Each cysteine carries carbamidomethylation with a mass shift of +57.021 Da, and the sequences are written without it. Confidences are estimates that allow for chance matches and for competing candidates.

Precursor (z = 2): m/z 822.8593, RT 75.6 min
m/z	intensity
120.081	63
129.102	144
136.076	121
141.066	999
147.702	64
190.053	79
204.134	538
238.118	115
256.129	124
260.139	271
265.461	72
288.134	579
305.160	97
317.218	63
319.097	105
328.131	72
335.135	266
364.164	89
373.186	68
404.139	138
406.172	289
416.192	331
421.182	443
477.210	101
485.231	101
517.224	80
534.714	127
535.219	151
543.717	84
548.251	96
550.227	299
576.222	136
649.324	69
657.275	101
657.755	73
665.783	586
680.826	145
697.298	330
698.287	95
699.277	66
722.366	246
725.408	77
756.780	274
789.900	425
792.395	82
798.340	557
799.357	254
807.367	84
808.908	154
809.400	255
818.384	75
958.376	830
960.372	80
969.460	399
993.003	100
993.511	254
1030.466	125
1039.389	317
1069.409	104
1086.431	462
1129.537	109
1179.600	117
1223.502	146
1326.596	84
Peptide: GEKPFQCTFEGCGK - 99%
Chemical formula: C70H105N19O23S2; Backbone bonds with an ion: 9 of 13; Measured neutral mass: 1643.704 Da
Annotation:
120.081	63	F immonium
129.102	144	y1-H2O
136.076	121	?
141.066	999	?
147.702	64	?
190.053	79	?
204.134	538	y2
238.118	115	?
256.129	124	?
260.139	271	?
265.461	72	?
288.134	579	?
305.160	97	?
317.218	63	?
319.097	105	?
328.131	72	?
335.135	266	?
364.164	89	y3
373.186	68	PFQ internal
404.139	138	?
406.172	289	?
416.192	331	?
421.182	443	y4
477.210	101	?
485.231	101	?
517.224	80	?
534.714	127	y9-H2O++
535.219	151	y9-H2O++ isotope
543.717	84	y9++
548.251	96	b9++
550.227	299	y5
576.222	136	?
649.324	69	?
657.275	101	y11-NH3++
657.755	73	?
665.783	586	y11++
680.826	145	?
697.298	330	y6
698.287	95	?
699.277	66	?
722.366	246	?
725.408	77	?
756.780	274	?
789.900	425	?
792.395	82	?
798.340	557	y7
799.357	254	?
807.367	84	?
808.908	154	?
809.400	255	?
818.384	75	?
958.376	830	y8
960.372	80	?
969.460	399	?
993.003	100	?
993.511	254	?
1030.466	125	?
1039.389	317	?
1069.409	104	y9-NH3
1086.431	462	y9
1129.537	109	?
1179.600	117	?
1223.502	146	?
1326.596	84	?

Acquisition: Sampled organism(s): Homo sapiens. Sample conditions: strain: U2OS; extract: His10-SUMO-2 conjugate purification (denaturing). Fragmentation by HCD.